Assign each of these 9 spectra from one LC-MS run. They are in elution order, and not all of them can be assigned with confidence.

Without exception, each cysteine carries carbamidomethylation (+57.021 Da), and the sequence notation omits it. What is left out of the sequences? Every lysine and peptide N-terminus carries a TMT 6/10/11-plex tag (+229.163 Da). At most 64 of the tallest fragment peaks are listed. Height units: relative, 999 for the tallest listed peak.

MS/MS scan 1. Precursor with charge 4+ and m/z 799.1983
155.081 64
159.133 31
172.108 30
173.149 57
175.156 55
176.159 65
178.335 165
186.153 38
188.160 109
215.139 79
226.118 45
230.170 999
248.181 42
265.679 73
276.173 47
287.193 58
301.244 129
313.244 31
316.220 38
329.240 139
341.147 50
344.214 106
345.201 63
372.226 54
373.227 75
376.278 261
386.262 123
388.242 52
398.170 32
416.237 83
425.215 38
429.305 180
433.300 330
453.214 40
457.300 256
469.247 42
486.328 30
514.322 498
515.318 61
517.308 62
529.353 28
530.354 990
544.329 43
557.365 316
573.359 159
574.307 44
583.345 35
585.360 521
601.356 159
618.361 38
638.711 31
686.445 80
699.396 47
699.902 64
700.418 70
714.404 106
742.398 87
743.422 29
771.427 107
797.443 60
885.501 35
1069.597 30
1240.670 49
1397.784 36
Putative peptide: GGLGSP(ox)GPKGDKGEP(ox)GGPGADGVPGK
Estimated confidence: 20%
Next best: GGLGSP(ox)GPKGDKGEPGGP(ox)GADGVPGK, 20%; none of these, 60%
Precursor neutral mass: 3192.764 Da
Interpreted peaks under the best match: y(1) 376.278, y(2) 433.300, y(3) 530.354, y(3)^2 265.679, y(5) 686.445, b(1) 287.193, b(2) 344.214, b(3) 457.300, b(4) 514.322, b(5) 601.356, b(6) 714.404, b(7) 771.427, b(11) 1397.784, b(11)^2 699.396, b(5)-18 583.345, a(2) 316.220, a(3) 429.305, a(4) 486.328, a(5) 573.359, GP internal 155.081, PGA internal 226.118, PGAD internal 341.147, PGADG internal 398.170, P(ox)GGPGA internal 453.214, KGE internal 544.329, P(ox)GPKGD internal 797.443, tag ion 230.170, b(11)^2 isotope 699.902

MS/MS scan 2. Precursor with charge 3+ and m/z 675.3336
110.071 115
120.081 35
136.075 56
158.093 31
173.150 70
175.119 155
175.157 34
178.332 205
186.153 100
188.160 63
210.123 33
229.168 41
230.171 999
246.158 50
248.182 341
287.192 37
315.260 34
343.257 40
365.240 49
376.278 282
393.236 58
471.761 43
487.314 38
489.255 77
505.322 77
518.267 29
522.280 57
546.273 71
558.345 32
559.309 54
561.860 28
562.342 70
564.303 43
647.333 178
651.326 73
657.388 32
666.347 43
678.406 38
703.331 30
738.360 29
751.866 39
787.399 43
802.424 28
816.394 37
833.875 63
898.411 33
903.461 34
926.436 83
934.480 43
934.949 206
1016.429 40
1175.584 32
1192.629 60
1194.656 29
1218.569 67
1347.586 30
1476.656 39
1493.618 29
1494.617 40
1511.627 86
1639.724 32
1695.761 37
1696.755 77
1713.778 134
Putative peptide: YEESQSELESSQK, carrying a sodium ion in place of a proton (+21.982 Da) at an undetermined site
Estimated confidence: 90%
Precursor neutral mass: 2022.979 Da
Interpreted peaks: y(1) 376.278, y(4) 678.406, y(6)^2 471.761, y(11)^2 751.866, y(12)^2 816.394, b(1) 393.236, b(2) 522.280, b(3) 651.326, b(4) 738.360, y(2)-17 487.314, a(1) 365.240, imm. Y 136.075, tag ion 230.171

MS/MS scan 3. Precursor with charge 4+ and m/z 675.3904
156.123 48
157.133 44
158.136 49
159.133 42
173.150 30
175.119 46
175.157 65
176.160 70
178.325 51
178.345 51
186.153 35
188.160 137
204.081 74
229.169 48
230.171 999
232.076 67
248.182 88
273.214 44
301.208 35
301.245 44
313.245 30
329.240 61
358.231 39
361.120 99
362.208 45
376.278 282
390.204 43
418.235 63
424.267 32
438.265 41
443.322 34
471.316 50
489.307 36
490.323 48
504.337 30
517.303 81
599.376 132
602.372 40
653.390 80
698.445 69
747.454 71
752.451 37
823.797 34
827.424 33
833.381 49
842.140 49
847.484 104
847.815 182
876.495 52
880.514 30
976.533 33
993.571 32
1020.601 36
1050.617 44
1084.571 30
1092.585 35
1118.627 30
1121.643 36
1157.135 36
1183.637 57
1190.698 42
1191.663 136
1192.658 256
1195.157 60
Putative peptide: CKQLEEEQQALQKK with a sodium ion in place of a proton (+21.982 Da) (unlocalised)
Estimated confidence: 40%
Next best: none of these, 60%
Precursor neutral mass: 2697.532 Da
Interpreted peaks: y(1) 376.278, b(1) 390.204, b(2) 747.454, b(3)^2 438.265, b(9)^2 827.424, a(1) 362.208, tag ion 230.171

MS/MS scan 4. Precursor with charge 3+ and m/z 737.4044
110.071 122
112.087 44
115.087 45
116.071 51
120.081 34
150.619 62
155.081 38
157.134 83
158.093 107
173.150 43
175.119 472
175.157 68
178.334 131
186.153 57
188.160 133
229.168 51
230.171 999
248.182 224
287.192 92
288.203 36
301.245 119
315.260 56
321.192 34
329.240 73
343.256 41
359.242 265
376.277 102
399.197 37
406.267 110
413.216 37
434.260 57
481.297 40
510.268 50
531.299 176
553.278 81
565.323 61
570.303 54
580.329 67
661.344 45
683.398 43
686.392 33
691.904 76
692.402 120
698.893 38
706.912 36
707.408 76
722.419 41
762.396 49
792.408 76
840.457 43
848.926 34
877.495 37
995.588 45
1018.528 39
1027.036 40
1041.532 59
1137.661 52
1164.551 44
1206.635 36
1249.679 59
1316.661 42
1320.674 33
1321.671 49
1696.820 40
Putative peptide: VSDLTQAANKNNDALR + a sodium ion in place of a proton (+21.982 Da) (site open)
Estimated confidence: 40%
Next best: none of these, 60%
Precursor neutral mass: 2209.191 Da
Interpreted peaks: y(1) 175.119, y(2) 288.203, y(3) 359.242, b(1) 329.240, b(3) 553.278, b(15)^2 1018.528, y(1)-17 158.093, y(5)-18 570.303, a(1) 301.245, imm. R-17 112.087, tag ion 230.171

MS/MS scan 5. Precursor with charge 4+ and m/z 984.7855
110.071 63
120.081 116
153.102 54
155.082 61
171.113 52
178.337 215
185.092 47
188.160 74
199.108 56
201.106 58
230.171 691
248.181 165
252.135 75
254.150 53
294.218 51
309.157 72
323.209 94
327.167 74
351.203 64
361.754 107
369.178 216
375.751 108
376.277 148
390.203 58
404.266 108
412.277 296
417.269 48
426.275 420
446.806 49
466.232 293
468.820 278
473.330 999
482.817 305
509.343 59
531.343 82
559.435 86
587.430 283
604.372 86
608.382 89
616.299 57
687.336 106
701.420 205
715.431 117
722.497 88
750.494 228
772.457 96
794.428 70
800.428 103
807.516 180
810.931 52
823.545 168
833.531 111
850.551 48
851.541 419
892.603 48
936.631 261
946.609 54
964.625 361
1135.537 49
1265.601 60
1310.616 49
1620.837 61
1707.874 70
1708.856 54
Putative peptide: KYTLPPGVDPTQVSSSLSPEGTLTVEAPMPK plus a sodium ion in place of a proton (+21.982 Da), site not determined
Estimated confidence: 40%
Next best: none of these, 60%
Precursor neutral mass: 3935.113 Da
Interpreted peaks: y(1) 376.277, y(2) 473.330, y(3) 604.372, y(4) 701.420, y(5) 772.457, y(13)^2 810.931, y(14) 1707.874, b(1) 587.430, b(1)^2 294.218, b(2) 750.494, b(2)^2 375.751, b(3) 851.541, b(3)^2 426.275, b(4) 964.625, b(4)^2 482.817, b(5)^2 531.343, b(7)^2 608.382, b(9)^2 715.431, b(3)-18 833.531, b(3)-18^2 417.269, b(4)-18 946.609, a(1) 559.435, a(2) 722.497, a(3) 823.545, a(4) 936.631, PG internal 155.082, PT-28 internal 171.113, SP internal 185.092, PT internal 199.108, PPG internal 252.135, PGV internal 254.150, PTQ-18 internal 309.157, PTQ internal 327.167, PPGV internal 351.203, PGVD internal 369.178, PPGVD internal 466.232, tag ion 230.171

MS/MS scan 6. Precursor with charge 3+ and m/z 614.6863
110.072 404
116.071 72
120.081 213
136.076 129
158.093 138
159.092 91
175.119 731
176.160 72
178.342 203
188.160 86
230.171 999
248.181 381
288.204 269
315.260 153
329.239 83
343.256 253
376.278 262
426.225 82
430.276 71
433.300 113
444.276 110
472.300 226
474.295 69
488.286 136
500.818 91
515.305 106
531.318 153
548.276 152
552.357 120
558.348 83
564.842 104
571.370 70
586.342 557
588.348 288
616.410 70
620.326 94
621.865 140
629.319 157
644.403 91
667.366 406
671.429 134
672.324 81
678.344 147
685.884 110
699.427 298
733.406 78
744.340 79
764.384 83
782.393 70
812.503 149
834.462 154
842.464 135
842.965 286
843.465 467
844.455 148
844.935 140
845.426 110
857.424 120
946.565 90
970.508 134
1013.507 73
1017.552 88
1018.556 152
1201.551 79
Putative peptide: LENLLLLDLQHNR + a sodium ion in place of a proton (+21.982 Da) (site open)
Estimated confidence: 90%
Precursor neutral mass: 1841.037 Da
Interpreted peaks: y(1) 175.119, y(3) 426.225, y(5) 667.366, y(11)^2 685.884, b(1) 343.256, b(2) 472.300, b(3) 586.342, b(4) 699.427, b(5) 812.503, b(12)^2 834.462, y(1)-17 158.093, y(8)-17 1013.507, a(1) 315.260, a(3) 558.348, a(4) 671.429, imm. H 110.072, tag ion 230.171

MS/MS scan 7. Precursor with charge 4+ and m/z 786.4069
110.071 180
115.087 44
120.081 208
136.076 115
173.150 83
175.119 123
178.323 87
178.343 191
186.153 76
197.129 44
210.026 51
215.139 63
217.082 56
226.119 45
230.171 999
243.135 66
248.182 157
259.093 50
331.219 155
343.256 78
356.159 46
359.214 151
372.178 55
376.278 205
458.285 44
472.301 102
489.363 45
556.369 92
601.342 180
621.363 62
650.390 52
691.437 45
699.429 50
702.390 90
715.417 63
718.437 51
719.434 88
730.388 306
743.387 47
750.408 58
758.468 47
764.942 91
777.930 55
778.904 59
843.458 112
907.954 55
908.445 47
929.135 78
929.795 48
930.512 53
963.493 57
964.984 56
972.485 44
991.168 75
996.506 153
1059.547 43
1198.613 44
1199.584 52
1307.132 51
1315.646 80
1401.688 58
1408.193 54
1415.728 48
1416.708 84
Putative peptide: ELEEISERLEEAGGATSVQIEMNK with a sodium ion in place of a proton (+21.982 Da) (unlocalised)
Estimated confidence: 90%
Precursor neutral mass: 3141.598 Da
Interpreted peaks: y(1) 376.278, y(3) 621.363, y(12)^2 743.387, y(13)^2 778.904, y(15)^2 907.954, b(1) 359.214, b(2) 472.301, b(3) 601.342, b(4) 730.388, b(6) 930.512, b(7) 1059.547, y(6)-17 996.506, b(8)-17 1198.613, b(16)-18^2 963.493, a(1) 331.219, a(4) 702.390, LEE internal 372.178, tag ion 230.171

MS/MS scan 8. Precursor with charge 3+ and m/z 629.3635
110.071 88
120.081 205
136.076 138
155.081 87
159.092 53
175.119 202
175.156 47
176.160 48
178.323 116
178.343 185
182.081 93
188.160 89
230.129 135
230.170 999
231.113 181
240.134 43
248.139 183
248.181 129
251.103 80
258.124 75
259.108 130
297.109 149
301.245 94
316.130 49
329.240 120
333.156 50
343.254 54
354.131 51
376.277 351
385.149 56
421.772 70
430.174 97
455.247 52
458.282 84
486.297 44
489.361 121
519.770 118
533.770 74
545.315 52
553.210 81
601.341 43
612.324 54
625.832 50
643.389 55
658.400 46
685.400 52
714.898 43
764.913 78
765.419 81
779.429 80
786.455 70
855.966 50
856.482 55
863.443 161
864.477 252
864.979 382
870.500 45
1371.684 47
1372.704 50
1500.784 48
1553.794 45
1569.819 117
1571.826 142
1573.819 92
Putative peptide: none found
Precursor neutral mass: 1885.069 Da

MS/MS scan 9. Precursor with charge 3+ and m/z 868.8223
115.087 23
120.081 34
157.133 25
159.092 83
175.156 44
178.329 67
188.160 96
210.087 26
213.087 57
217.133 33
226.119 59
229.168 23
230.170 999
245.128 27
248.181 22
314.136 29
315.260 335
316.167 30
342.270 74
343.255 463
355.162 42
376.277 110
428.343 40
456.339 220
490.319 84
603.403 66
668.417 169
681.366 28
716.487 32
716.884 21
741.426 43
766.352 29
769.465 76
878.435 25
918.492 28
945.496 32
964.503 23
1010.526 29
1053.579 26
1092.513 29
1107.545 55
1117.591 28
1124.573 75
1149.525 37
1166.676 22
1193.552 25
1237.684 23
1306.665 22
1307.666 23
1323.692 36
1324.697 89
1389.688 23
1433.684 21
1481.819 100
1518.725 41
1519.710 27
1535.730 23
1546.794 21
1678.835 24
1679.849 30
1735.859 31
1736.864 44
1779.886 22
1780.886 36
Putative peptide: ILPDTPQEPFALWEILNK and a sodium ion in place of a proton (+21.982 Da), position not fixed by the fragments
Estimated confidence: 90%
Precursor neutral mass: 2603.445 Da
Interpreted peaks: y(1) 376.277, y(2) 490.319, y(3) 603.403, y(4) 716.487, y(7) 1166.676, y(10) 1481.819, y(10)^2 741.426, y(13)^2 918.492, b(1) 343.255, b(2) 456.339, b(4) 668.417, b(5) 769.465, a(1) 315.260, a(2) 428.343, PD internal 213.087, PF-28 internal 217.133, PQ internal 226.119, PF internal 245.128, PDT internal 314.136, PFA internal 316.167, PQE internal 355.162, PFALWE(na) internal 766.352, imm. F 120.081, imm. W 159.092, tag ion 230.170

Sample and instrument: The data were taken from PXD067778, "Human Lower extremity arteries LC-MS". The sample under study is from Homo sapiens. Sample conditions: material: lower extremity artery. The proteins were cleaved with trypsin. Recorded with HCD fragmentation (instrument: TripleTOF 5600).